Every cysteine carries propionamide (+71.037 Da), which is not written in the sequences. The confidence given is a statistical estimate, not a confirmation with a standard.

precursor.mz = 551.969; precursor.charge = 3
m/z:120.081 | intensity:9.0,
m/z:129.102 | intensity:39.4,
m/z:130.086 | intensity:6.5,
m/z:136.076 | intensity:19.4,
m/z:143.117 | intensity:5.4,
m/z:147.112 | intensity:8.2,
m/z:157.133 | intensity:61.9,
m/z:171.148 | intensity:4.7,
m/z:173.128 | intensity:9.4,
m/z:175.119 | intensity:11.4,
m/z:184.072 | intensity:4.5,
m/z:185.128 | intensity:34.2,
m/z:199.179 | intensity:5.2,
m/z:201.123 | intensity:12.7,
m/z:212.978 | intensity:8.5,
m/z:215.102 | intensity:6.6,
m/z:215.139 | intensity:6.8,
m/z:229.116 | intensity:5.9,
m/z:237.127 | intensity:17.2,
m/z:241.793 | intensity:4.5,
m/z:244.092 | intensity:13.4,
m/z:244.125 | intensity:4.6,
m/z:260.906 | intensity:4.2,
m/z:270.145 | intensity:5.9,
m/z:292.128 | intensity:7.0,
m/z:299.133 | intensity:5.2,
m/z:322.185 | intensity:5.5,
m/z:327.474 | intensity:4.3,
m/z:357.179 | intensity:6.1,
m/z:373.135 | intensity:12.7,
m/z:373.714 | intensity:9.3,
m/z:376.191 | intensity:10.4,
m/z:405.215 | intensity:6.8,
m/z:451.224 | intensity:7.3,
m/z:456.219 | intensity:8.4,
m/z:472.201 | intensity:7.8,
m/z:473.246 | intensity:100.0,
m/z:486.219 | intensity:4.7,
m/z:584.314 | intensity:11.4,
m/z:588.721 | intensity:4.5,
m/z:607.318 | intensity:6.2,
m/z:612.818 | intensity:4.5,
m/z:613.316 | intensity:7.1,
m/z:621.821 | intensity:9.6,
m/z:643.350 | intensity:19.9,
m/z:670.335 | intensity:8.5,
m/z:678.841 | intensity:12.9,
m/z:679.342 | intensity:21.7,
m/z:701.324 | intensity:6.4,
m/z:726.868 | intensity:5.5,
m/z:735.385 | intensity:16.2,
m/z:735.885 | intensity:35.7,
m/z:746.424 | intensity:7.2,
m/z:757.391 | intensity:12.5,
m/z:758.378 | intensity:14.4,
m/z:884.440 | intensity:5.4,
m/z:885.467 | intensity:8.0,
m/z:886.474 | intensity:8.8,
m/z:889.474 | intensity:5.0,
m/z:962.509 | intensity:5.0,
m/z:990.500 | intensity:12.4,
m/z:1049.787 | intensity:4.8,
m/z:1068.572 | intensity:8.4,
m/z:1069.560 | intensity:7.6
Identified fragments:
175.119,y1
376.191,y3
473.246,y4
237.127,y4 2+
643.350,y6
322.185,y6 2+
757.391,y7
678.841,y12 2+
735.385,y13 2+
185.128,b2
670.335,b6
1068.572,b10
456.219,y4-NH3
612.818,y11-NH3 2+
726.868,y13-NH3 2+
157.133,a2
201.123,internal ID-CO
229.116,internal ID
244.092,internal DQ
299.133,internal PSN
373.135,internal DQE
472.201,internal DQEV
486.219,internal IDQE
Proposed peptide: ALIDQEVKNGIPSNR, 0.99
Matched intensity: 52%
Protein's organism: Bos taurus
Neutral mass: 1652.885 Da

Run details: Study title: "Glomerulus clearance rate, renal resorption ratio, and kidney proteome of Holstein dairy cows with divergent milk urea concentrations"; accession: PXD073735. Sample origin: Bos taurus. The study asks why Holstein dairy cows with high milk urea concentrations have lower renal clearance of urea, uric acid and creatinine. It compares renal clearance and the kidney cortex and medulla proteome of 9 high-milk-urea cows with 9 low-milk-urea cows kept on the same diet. The sample: strain: German Holstein; material: kidney cortex and medulla; medium: total mixed ration, 15% crude protein. The protease here was trypsin. MS used: Q Exactive HF.